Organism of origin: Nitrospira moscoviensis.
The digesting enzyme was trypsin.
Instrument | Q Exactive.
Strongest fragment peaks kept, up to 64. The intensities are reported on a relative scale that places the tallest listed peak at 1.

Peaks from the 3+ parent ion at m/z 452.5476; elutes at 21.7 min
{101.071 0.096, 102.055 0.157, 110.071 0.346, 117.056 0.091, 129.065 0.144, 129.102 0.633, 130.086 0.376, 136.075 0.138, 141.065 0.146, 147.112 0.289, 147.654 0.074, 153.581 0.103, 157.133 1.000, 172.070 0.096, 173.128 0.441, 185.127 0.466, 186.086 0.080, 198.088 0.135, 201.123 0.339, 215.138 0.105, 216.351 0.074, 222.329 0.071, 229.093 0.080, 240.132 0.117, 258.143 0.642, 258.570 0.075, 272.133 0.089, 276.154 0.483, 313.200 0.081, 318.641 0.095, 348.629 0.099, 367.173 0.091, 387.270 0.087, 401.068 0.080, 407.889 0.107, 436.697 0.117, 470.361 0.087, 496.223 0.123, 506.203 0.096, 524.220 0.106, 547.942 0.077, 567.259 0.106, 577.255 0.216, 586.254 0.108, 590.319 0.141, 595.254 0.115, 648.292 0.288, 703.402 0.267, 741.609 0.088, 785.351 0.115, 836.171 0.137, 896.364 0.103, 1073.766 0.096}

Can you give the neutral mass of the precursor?
In daltons, 1354.621, from (m/z − 1.00728) × 3.

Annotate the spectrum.
a2 (157.133), y2-H2O (258.143), y1-H2O (129.102), y2 (276.154), b2 (185.127), y1-NH3 (130.086), imm(H) (110.071), y1 (147.112), y5 (648.292), y4 (577.255), imm(E) (102.055), internal AG (129.065), y7²⁺ (436.697), y6 (785.351), y12²⁺ (586.254), internal GGG (172.070), internal AG-CO (101.071), internal GGGG (229.093), internal AGG (186.086)

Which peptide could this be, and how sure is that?
LAGGGGASHAWDEK
ID confidence: 99%

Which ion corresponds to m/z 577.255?
The ion observed at m/z 577.255 is y4. It represents the last 4 residues (WDEK), charge 1+.

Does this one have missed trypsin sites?
No, none.

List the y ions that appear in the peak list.
y1, y2, y4, y5, y6, y7 and y12.